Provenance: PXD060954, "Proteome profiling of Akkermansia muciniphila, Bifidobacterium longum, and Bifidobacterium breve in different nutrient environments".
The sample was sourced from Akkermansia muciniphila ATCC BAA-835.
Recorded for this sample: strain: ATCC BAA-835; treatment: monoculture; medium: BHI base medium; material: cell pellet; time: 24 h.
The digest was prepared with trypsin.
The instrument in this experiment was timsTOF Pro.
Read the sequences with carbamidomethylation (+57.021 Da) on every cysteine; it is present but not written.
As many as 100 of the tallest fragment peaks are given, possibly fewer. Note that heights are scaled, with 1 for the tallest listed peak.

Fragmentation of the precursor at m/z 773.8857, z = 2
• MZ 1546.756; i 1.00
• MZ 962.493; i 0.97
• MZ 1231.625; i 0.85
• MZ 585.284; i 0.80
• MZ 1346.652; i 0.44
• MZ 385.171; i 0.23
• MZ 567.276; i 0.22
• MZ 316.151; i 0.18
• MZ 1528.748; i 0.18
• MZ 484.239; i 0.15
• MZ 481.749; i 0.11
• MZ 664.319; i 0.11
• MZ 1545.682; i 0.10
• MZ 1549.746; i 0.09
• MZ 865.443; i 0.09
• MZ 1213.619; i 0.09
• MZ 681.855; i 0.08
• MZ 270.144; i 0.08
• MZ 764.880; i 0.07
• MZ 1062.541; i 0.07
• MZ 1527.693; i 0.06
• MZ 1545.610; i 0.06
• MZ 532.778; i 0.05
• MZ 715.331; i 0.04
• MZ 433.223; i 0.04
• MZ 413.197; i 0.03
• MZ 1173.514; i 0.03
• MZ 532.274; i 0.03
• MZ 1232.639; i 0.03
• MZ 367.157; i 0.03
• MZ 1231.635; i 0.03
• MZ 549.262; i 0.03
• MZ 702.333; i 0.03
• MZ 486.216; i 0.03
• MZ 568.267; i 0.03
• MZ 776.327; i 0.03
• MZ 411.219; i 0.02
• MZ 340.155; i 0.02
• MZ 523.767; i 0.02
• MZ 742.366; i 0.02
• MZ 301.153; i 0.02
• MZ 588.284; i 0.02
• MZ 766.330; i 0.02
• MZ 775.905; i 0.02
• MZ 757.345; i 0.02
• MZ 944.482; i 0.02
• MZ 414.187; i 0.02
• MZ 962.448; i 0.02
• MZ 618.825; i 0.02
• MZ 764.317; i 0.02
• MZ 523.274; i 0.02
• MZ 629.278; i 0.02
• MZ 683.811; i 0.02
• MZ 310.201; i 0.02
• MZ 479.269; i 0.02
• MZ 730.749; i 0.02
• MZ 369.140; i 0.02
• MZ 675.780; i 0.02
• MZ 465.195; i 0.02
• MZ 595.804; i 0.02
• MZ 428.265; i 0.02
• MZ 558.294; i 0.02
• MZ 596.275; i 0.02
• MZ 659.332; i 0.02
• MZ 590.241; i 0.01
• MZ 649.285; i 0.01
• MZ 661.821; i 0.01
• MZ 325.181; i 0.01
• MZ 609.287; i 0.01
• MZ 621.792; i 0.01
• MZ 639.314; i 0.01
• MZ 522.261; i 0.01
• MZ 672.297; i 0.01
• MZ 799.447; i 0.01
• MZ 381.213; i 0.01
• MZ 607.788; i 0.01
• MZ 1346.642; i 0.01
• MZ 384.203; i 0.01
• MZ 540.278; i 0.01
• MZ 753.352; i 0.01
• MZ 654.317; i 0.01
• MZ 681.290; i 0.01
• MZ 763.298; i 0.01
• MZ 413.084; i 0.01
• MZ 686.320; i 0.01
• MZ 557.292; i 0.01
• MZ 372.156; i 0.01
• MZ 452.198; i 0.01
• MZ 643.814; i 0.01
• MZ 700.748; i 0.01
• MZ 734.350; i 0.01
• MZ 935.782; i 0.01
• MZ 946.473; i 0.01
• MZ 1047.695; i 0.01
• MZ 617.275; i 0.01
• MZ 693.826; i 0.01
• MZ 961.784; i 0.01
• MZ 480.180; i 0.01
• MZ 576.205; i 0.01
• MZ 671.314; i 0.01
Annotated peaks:
mz,ion
411.219,y(3) +YTK
865.443,y(8)
433.223,y(8) 2+
962.493,y(9) +P
481.749,y(9) 2+
532.274,y(10) 2+ +T
1231.635,y(12) +PA
1346.652,y(13) +D
316.151,b(3) +TVD
413.197,b(4) +P
484.239,b(5) +A
585.284,b(6) +T
944.482,y(9)-H2O
523.274,y(10)-H2O 2+
523.767,y(10)-NH3 2+
1213.619,y(12)-H2O
567.276,b(6)-H2O
664.319,b(7)-H2O
557.292,a(6)
764.880,prec-H2O 2+
270.144,internal PAT
385.171,internal DPAT
1232.639,y(12) isotope
Best match: TVDPATPPTGQAYTK (prob. 99%)
Calculated mass: 1545.7675 Da | Precursor error: -6.9 ppm | Matched intensity: 51% | Bond coverage: 7 of 14 | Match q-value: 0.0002 | Source protein: Outer membrane autotransporter barrel domain protein (Amuc_0687, B2UPY9) | Protein positions: 177-191 | Protein's organism: Akkermansia muciniphila | Observed mass: 1545.757 Da | Order taken from the database: T1-V2, P8-A12, Y13-K15